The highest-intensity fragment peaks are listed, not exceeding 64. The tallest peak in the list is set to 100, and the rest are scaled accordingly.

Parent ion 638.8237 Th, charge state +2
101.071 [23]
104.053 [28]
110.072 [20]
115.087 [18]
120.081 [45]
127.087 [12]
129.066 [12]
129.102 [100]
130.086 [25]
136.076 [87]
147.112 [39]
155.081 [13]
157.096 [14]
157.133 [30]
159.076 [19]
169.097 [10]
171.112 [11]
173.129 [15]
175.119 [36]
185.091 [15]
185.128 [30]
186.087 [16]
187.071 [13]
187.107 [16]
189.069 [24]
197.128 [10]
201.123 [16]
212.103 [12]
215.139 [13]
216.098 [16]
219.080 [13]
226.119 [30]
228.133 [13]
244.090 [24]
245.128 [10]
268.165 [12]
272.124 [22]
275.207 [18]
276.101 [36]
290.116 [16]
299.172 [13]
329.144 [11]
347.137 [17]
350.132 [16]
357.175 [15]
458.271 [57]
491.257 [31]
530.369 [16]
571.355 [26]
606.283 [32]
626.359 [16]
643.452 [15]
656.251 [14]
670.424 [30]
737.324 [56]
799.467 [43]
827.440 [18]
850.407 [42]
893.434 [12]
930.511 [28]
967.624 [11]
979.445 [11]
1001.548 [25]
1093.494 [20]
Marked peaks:
* 175.119 = y1
* 458.271 = y4
* 571.355 = y5
* 670.424 = y6
* 799.467 = y7
* 930.511 = y8
* 1001.548 = y9
* 129.066 = b2
* 276.101 = b3
* 347.137 = b4
* 212.103 = b3-CH4SO
* 101.071 = a2
* 290.116 = AM(+15.99)A internal
* 104.053 = imm(M)
Call: GAM(+15.99)AMEVIPVSR
Assignment confidence: near certain, 99%
Also possible: n/a
Modified residues: oxidation on M3 | Theoretical neutral mass: 1275.6315 Da | Precursor mass error: +1.0 ppm | Intensity explained: 26% | Bond coverage: 8 of 11 | Measured neutral mass: 1275.633 Da | Residues the ladder does not order: G1-A2, P9-S11

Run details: Derived from Prorocentrum donghaiense. The sample: material: cells (field phytoplankton); setting: coastal sea, dinoflagellate bloom area; extract: tryptic peptides, high-pH reversed-phase fraction. The enzyme used for digestion was trypsin. The peptide ions were fragmented by HCD; the mass spectrometer was Q Exactive HF.